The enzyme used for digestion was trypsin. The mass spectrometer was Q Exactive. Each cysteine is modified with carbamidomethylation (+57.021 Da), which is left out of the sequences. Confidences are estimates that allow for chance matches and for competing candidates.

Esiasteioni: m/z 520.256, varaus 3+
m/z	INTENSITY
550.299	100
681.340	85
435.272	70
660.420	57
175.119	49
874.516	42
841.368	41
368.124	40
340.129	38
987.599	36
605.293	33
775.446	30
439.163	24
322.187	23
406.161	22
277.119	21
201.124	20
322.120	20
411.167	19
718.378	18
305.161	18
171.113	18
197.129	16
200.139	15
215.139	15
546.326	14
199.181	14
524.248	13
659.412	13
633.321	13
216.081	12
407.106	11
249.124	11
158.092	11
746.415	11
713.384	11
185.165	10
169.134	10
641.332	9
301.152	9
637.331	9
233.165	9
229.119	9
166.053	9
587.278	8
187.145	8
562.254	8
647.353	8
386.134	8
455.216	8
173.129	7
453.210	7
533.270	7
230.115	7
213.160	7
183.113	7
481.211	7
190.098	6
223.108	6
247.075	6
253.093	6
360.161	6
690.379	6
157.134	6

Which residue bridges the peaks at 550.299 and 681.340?
The separation is 131.041, consistent with methionine (M) at residue mass 131.040.

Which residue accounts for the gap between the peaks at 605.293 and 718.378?
The observed gap, 113.085, agrees with the residue mass of leucine or isoleucine (L/I), 113.084.

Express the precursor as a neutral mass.
Applying (m/z − 1.00728) × 3 yields 1557.746 Da.

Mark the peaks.
175.119 [y(1) +R], 322.187 [y(2) +F], 435.272 [y(3) +L], 550.299 [y(4) +D], 681.340 [y(5) +M], 841.368 [y(6) +C], 200.139 [b(2) +AK], 605.293 [b(5) +FEE], 718.378 [b(6) +L], 158.092 [y(1)-17], 305.161 [y(2)-17], 533.270 [y(4)-17], 183.113 [b(2)-17], 230.115 [b(4)-17^2+], 587.278 [b(5)-18], 690.379 [a(6)], 201.124 [int DL-28], 229.119 [int DL], 247.075 [int MD], 249.124 [int FE-28], 277.119 [int FE], 360.161 [int MDL], 406.161 [int FEE], 407.106 [int CMD]

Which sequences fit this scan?
1) AKFEELCMDLFR, probability 0.99

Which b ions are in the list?
b2, b5 and b6.

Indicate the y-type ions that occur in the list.
y1, y2, y3, y4, y5 and y6.